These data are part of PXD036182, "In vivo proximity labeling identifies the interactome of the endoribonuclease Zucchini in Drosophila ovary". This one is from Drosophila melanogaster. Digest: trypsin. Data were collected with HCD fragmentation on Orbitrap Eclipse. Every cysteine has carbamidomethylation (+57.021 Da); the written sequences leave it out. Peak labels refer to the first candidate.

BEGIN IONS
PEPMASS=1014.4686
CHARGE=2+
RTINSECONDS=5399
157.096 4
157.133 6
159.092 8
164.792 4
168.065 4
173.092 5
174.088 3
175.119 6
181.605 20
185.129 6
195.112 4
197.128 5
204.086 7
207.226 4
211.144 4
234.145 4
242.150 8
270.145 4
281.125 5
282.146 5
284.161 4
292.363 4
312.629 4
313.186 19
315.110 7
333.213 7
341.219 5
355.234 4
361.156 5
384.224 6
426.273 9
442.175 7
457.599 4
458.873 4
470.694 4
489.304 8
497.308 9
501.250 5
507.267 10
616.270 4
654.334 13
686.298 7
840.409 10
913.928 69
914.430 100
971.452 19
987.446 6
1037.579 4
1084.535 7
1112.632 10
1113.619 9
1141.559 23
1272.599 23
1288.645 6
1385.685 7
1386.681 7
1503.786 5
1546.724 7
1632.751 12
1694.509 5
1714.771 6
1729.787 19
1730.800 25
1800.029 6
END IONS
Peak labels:
- immonium W, 159.092
- a2, 174.088
- y1, 175.119
- b3-H2O, 281.125
- int. SPP, 282.146
- int. SCL, 361.156
- int. PPSC, 442.175
- y4, 507.267
- y5, 654.334
- int. PPSCLM, 686.298
- y6, 840.409
- y15²⁺, 913.928
- y15²⁺+i, 914.430
- y7, 971.452
- y8, 1084.535
- y9, 1141.559
- y10, 1272.599
- y11, 1385.685
- y11+i, 1386.681
- y13, 1632.751
- y14, 1729.787
- y14+i, 1730.800
Peptide: NSPPSCLMGLMWFFANR
Probability correct: 0.99
PTMs: only the fixed ones; Elemental formula: C91H134N24O23S3; Calculated monoisotopic mass: 2026.9216 Da; Precursor mass error: +0.5 ppm; Backbone bonds with an ion: 12 of 16; Measured neutral mass: 2026.923 Da; Order not shown by the fragments: N1-S2, S5-C6, F14-N16